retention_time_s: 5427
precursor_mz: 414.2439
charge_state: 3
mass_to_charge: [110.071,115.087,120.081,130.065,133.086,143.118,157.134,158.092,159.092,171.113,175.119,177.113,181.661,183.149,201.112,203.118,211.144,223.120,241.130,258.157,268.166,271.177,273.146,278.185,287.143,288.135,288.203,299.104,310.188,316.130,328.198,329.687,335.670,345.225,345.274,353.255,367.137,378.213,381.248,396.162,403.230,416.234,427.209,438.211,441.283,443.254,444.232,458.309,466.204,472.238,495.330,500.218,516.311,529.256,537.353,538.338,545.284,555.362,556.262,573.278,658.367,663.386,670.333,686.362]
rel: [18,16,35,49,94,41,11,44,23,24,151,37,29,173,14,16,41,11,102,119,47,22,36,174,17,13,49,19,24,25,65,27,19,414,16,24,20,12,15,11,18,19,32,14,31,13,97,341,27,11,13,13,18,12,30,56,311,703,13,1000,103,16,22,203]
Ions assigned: 175.119 is y1, 288.203 is y2, 345.225 is y3, 458.309 is y4, 555.362 is y5, 278.185 is y5 2+, 258.157 is b2, 444.232 is b3, 573.278 is b4, 287.143 is b4 2+, 686.362 is b5, 158.092 is y1-NH3, 271.177 is y2-NH3, 328.198 is y3-NH3, 441.283 is y4-NH3, 538.338 is y5-NH3, 241.130 is b2-NH3, 427.209 is b3-NH3, 545.284 is a4, 658.367 is a5, 143.118 is int(IG-CO), 171.113 is int(IG), 183.149 is int(IP-CO), 211.144 is int(IP), 268.166 is int(PIG), 288.135 is int(WE-CO), 316.130 is int(WE), 381.248 is int(IPIG), 159.092 is immonium W
First choice: TRWEIPIGLR
Match confidence: almost certain, 99%
Competing matches: none close
PTMs: none
Calculated mass: 1239.7088 Da
Precursor mass error: +0.9 ppm
Matched intensity: 85%
Organism: Mycobacterium tuberculosis
Order not shown by the fragments: T1-R2

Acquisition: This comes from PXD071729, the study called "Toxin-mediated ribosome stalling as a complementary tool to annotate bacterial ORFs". The sample was prepared from Mycobacterium tuberculosis H37Rv. The proteins were cleaved with trypsin. The mass spectrometer was Orbitrap Eclipse.